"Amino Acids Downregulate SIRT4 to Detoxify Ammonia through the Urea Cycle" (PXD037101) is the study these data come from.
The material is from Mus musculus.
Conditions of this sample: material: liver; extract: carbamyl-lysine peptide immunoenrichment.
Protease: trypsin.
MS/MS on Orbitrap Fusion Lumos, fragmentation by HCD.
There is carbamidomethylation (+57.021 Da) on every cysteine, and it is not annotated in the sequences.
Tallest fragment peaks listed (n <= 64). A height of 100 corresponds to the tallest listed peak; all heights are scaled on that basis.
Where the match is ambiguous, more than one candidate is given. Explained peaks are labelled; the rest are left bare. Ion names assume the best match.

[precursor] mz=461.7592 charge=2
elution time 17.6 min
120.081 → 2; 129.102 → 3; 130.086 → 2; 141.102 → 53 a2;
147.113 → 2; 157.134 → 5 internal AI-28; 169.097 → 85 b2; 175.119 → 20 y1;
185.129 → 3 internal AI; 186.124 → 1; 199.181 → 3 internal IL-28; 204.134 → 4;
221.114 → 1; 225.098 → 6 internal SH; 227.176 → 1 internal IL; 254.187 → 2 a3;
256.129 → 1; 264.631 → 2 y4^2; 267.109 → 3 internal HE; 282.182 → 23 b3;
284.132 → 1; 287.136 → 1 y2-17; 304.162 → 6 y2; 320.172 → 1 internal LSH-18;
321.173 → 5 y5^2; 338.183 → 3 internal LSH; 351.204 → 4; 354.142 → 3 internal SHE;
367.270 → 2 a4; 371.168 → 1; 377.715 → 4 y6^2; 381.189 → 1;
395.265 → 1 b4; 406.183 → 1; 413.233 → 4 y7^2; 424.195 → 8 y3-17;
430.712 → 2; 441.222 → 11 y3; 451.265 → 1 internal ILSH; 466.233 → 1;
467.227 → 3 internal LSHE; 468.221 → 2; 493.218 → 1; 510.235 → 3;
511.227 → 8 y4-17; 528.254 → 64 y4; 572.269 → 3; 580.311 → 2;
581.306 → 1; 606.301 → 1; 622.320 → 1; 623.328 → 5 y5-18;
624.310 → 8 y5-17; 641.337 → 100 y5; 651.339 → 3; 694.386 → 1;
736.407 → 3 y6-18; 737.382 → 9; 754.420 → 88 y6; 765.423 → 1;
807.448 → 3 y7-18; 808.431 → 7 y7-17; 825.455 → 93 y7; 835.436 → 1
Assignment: PAILSHER
Probability: 99%
Formula: C40H67N13O12 | Precursor mass error: +0.7 ppm | Cleavages seen: 7 of 7 | Protein match: Long-chain fatty acid transport protein 5 (Slc27a5, Q4LDG0) | Species: Mus musculus | Neutral mass: 921.504 Da